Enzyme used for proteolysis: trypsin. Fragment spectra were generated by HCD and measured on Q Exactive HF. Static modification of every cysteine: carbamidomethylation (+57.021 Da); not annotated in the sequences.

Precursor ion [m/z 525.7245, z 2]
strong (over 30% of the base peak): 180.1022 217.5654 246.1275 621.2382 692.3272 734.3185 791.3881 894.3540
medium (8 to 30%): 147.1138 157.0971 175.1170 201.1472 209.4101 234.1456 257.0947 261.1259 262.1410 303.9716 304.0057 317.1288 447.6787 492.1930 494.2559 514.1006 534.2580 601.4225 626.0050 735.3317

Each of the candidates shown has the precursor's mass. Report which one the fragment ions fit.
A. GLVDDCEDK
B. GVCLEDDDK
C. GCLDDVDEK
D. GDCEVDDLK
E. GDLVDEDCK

Option B. How many b and y ions match? 2 for A, 9 for B, 1 for C, 1 for D and 1 for E.

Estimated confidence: 99%
Interpreted peaks:
  147.1138 y1
  262.1410 y2
  492.1930 y4
  621.2382 y5
  734.3185 y6
  894.3540 y7
  447.6787 y7^2
  157.0971 b2
  317.1288 b3